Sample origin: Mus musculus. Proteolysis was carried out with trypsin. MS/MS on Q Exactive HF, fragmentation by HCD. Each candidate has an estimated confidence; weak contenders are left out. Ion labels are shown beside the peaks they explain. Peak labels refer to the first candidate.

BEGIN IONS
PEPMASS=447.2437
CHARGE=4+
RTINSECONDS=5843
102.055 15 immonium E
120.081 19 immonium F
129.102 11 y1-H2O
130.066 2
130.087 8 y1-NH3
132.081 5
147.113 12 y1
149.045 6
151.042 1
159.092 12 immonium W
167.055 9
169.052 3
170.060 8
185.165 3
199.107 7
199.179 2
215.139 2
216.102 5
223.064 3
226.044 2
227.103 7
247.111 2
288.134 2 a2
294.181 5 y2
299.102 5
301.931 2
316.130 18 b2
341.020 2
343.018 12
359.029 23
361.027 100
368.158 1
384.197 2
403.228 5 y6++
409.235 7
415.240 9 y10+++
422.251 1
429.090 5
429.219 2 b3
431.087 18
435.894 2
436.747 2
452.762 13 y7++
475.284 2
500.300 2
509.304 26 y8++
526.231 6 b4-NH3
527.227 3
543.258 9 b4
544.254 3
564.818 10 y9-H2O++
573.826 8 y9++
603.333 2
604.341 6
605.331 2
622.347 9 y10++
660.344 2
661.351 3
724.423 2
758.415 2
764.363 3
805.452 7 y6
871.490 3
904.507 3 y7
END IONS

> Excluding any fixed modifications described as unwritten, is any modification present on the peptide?
No modifications to list.

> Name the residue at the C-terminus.
K, that is, lysine.

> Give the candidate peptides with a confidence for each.
WELNPEIVARHFFK - confident, 99%

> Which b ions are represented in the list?
b2, b3 and b4.

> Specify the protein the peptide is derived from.
Large ribosomal subunit protein bL9m (Mrpl9, Q99N94), residues 179 to 192.